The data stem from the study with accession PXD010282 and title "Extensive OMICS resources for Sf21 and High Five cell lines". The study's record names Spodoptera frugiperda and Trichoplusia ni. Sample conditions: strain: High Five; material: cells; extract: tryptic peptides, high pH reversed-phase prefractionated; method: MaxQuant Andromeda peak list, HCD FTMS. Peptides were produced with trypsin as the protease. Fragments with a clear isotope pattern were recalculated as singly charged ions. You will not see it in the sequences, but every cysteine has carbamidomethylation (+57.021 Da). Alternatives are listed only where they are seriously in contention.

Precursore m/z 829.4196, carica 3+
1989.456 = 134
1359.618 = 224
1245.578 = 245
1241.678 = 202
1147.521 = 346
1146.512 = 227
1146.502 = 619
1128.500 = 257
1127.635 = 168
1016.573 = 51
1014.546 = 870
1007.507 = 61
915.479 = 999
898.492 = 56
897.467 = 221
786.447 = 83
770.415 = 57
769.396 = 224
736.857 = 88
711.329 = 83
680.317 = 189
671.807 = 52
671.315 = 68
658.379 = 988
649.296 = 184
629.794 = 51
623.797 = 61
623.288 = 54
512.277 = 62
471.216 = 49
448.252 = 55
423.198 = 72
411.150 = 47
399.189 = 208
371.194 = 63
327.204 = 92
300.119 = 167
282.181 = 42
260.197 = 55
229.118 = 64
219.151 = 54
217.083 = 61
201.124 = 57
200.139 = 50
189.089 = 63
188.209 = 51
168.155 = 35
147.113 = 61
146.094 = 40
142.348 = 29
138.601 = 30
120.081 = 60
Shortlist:
1. TSPHPEPPSSEVNLVEQPSDVLK: almost certain, 99%
Precursor error: +1.3 ppm
Intensity explained: 76%
Backbone bonds with an ion: 12 of 22
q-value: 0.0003
Organism: Trichoplusia ni
Neutral mass: 2485.237 Da
Order not shown by the fragments: T1-S2, P3-H4, P5-E6, P7-E11, P18-V21
Identified fragments:
147.113 y1
260.197 y2
658.379 y6
786.447 y7
915.479 y8
1014.546 y9
1127.635 y10
1241.678 y11
189.089 b2
423.198 b4
649.296 b6
1146.502 b11
1245.578 b12
623.288 b12 2+
1359.618 b13
680.317 b13 2+
736.857 b14 2+
897.467 y8-H2O
1128.500 b11-H2O
671.315 b13-H2O 2+
671.807 b13-NH3 2+
201.124 internal EV-CO
217.083 internal SE
229.118 internal EV
300.119 internal PSD
327.204 internal VNL
399.189 internal PSDV